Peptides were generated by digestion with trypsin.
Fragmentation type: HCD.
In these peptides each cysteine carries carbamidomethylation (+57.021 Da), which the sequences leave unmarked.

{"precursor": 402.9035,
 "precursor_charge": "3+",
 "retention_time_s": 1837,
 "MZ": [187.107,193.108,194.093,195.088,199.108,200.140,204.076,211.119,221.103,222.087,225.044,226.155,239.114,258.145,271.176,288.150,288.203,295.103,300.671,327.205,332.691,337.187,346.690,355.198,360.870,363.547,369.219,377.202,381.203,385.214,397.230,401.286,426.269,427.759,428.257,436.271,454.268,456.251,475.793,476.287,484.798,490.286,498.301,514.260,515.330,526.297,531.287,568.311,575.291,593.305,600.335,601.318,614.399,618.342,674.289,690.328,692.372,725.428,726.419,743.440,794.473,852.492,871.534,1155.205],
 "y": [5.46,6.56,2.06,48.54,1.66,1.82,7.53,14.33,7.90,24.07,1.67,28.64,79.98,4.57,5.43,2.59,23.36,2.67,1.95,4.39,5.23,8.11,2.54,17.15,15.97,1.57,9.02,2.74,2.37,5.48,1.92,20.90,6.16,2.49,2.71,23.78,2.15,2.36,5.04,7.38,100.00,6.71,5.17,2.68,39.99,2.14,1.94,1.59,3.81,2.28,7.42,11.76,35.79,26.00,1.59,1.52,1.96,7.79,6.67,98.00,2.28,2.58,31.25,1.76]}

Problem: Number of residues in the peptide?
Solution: Length: 10 residues.

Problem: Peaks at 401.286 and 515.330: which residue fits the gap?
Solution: A residue mass of 114.043, that of asparagine (N), matches the observed gap of 114.044.

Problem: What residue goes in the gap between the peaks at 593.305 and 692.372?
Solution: The gap amounts to 99.067; the matching residue is valine (V) at residue mass 99.068.

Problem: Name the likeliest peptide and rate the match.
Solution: THPKEVNILR
Est. probability: 99%

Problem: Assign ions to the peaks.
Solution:
mz,ion
484.798,y8++
743.440,y6
239.114,b2
515.330,y4
614.399,y5
871.534,y7
226.155,internal-PK
436.271,y7++
288.203,y2
401.286,y3
355.198,internal-PKE
211.119,a2
369.219,y9+++
337.187,internal-PKE-H2O
221.103,b2-H2O
725.428,y6-H2O
476.287,y8-NH3++
726.419,y6-NH3
271.176,y2-NH3
498.301,y4-NH3
475.793,y8-H2O++
258.145,internal-KE
327.205,internal-VNI
575.291,b5-H2O
428.257,y7-NH3++ isotope
288.150,b5-H2O++
346.690,b6++
427.759,y7-NH3++
593.305,b5
454.268,internal-PKEV
692.372,b6
397.230,precursor-NH3+++
568.311,internal-PKEVN